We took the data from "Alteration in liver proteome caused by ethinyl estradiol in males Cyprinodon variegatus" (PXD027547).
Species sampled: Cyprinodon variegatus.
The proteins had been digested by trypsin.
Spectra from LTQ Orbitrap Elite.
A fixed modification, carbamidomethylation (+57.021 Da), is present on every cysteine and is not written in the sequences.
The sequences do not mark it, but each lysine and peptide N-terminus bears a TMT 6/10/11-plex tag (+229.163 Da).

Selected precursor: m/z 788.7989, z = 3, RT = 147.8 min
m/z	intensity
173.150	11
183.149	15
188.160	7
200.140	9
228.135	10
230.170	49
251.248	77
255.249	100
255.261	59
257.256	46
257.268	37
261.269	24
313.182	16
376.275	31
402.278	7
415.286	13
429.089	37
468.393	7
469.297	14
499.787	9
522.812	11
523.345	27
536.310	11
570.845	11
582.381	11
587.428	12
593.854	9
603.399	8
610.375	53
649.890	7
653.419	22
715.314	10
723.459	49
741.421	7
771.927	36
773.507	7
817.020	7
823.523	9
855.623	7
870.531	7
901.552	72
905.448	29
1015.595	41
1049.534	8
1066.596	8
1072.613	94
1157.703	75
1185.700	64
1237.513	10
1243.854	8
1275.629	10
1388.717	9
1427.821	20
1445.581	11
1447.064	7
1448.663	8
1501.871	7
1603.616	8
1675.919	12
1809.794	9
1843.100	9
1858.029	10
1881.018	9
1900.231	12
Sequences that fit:
  KAQDNGLLEDVISFK [99%]
Modified residues: only the fixed ones
Molecular formula: C98[13C]12H181N22[15N]3O31
Error: +3.4 ppm
Cleavages seen: 12 of 14
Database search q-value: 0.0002
Organism: Cyprinodon variegatus
Neutral mass: 2363.375 Da
Order taken from the database: A2-D4
Assignments: 1072.613 b6, 1157.703 a7, 901.552 b4, 1185.700 b7, 610.375 y3, 230.170 whole tag, 723.459 y4, 1015.595 b5, 771.927 b10(2+), 376.275 y1, 523.345 y2, 1427.821 b9, 587.428 b1, 499.787 b5-NH3(2+), 1066.596 y7, 649.890 b8(2+)
Another precursor seems to contribute: APAIAAVGPIEQLPDYNQIR (3+), giving 469.297 b3, 582.381 b4, 653.419 b5, 823.523 b7, 905.448 y7, 1275.629 y10, 1388.717 y11